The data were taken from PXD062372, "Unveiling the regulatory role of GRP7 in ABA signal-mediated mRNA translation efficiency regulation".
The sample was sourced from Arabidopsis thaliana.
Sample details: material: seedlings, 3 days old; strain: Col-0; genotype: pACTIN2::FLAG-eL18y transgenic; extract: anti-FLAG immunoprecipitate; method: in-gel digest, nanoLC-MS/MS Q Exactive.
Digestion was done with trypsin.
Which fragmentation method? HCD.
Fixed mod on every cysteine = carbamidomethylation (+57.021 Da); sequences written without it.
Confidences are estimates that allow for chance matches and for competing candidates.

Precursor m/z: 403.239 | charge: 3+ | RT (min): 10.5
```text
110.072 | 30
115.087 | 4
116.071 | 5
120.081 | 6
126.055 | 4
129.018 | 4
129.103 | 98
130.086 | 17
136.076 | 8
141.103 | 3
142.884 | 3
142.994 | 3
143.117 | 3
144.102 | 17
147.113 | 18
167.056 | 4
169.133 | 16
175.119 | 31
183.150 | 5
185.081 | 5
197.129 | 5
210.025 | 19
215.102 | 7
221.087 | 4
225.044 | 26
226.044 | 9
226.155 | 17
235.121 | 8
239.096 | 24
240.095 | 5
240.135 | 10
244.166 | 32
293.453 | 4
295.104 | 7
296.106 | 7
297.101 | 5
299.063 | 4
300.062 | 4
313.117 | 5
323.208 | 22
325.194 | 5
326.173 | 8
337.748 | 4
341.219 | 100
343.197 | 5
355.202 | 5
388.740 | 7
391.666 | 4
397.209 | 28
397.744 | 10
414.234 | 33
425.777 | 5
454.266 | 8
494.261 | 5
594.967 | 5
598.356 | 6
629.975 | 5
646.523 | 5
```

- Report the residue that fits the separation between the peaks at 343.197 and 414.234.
  Taking the difference yields 71.037, in agreement with alanine (A), residue mass 71.037.

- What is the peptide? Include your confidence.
  KVDAPVEKPPK (99%)

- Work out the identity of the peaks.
  341.22 -> y3; 129.10 -> y1-H2O; 414.23 -> b4; 244.17 -> y2; 397.21 -> b4-NH3; 323.21 -> y3-H2O; 147.11 -> y1; 130.09 -> y1-NH3; 226.16 -> y2-H2O; 397.74 -> y7++; 454.27 -> internal PVEK; 326.17 -> b3-NH3; 388.74 -> y7-H2O++; 598.36 -> y5; 343.20 -> b3; 494.26 -> b5-NH3